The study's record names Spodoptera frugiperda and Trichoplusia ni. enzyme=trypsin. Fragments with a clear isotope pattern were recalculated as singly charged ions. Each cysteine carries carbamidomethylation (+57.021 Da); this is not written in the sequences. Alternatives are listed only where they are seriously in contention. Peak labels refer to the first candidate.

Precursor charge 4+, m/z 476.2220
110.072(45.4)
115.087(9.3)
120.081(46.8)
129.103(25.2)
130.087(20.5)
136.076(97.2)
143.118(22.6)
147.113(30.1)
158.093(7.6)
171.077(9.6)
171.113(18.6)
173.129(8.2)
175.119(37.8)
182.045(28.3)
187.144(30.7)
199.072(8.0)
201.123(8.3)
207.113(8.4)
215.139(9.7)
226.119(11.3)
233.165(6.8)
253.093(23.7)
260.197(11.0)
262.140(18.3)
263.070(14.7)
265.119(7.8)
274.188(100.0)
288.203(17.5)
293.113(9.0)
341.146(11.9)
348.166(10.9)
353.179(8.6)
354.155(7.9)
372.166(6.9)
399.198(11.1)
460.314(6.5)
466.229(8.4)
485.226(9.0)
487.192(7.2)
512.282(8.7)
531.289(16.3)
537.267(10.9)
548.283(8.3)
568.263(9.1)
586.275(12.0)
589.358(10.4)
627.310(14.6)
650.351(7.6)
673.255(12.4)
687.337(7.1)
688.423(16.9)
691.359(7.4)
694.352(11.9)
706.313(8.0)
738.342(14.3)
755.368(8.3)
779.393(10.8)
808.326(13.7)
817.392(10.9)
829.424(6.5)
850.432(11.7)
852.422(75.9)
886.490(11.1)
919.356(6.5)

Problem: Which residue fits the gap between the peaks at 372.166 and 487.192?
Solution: The match is aspartate (D): gap 115.026, residue mass 115.027.

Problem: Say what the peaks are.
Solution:
y1	147.113
y2	262.140
y3	399.198
y4	512.282
y5	627.310
y6	755.368
y7	852.422
b3	372.166
b4	487.192
b6	673.255
y1-H2O	129.103
y1-NH3	130.087
y6-NH3	738.342
b3-H2O	354.155
b8-H2O	919.356
a2	207.113
internal PQD	341.146
internal PQDLHD	706.313
immonium H	110.072
immonium F	120.081
immonium Y	136.076

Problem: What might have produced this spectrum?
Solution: SFHDEGYTLPQDLHDK [0.99]

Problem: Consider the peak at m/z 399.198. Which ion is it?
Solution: mz=399.198; ion=y3; description=the last 3 residues (HDK), charge 1+

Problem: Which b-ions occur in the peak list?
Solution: b3, b4 and b6.

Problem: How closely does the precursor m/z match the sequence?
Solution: The m/z calculates to 476.2221, so the error is -0.1 ppm.